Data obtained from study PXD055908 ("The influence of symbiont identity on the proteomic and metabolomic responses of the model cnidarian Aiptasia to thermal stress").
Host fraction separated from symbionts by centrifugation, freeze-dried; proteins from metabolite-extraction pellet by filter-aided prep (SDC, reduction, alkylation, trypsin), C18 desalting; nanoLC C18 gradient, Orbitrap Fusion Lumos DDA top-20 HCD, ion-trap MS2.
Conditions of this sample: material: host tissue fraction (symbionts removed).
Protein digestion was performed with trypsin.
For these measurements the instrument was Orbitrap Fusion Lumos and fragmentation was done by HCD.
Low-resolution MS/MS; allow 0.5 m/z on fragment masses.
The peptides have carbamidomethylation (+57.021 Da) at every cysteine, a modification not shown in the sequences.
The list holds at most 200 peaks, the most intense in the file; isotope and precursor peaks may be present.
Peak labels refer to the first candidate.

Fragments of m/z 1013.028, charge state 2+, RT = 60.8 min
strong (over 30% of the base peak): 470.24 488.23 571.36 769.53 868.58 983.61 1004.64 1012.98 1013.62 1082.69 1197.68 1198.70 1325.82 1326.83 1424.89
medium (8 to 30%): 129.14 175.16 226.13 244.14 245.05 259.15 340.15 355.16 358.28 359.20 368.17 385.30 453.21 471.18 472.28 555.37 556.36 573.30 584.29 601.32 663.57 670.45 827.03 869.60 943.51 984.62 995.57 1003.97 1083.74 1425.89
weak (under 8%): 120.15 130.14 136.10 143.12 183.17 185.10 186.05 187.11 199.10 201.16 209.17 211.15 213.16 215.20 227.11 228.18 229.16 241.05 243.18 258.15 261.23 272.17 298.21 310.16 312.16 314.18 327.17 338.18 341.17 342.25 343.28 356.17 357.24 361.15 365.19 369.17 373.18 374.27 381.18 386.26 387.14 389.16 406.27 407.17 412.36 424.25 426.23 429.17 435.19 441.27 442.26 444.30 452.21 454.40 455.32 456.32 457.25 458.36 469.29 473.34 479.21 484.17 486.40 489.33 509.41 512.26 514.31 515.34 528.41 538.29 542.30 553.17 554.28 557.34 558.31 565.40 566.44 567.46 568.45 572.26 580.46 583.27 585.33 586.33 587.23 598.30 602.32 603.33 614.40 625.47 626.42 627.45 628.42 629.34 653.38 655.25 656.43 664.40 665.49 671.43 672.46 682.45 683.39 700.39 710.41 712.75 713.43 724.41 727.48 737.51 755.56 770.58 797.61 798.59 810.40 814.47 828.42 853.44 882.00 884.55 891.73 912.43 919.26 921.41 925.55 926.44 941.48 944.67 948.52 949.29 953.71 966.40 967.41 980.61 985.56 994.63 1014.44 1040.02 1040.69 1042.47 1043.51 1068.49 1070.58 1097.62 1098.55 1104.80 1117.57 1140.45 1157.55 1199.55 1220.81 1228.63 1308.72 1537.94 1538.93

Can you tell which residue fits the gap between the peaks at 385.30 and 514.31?
The step is 129.01; glutamate (E) has residue mass 129.04 and matches it.

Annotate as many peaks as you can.
y1 at 175.16, y3 at 385.30, y4 at 514.31, y5 at 571.36, y6 at 670.45, y7 at 769.53, y8 at 868.58, y9 at 983.61, y10 at 1082.69, y11 at 1197.68, y12 at 1325.82, y12^2+ at 663.57, y13 at 1424.89, y14 at 1537.94, y15^2+ at 827.03, b2 at 244.14, b3 at 373.18, b4 at 488.23, b5 at 601.32, b6 at 700.39, b7 at 828.42, b8 at 943.51, b10 at 1157.55, y6-NH3 at 653.38, b2-H2O at 226.13, b3-H2O at 355.16, b4-H2O at 470.24, b5-H2O at 583.27, b5-NH3 at 584.29, b6-H2O at 682.45, b6-NH3 at 683.39, b7-H2O at 810.40, b8-H2O at 925.55, a5 at 573.30, prec-H2O^2+ at 1003.97, y3 iso1 at 386.26, b4 iso1 at 489.33, y5 iso1 at 572.26, b5-NH3 iso1 at 585.33, b5 iso1 at 602.32, y6 iso1 at 671.43, y7 iso1 at 770.58, y8 iso1 at 869.60, b8 iso1 at 944.67, y9 iso1 at 984.62, y10 iso1 at 1083.74, y11 iso1 at 1198.70, y12 iso1 at 1326.83, y13 iso1 at 1425.89, y14 iso1 at 1538.93

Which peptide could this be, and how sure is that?
* ENEDIVKDVDVVVGEPLR, 0.99

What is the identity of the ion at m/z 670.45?
The signal at m/z 670.45 corresponds to y6, namely the last 6 residues (VGEPLR), charge 1+.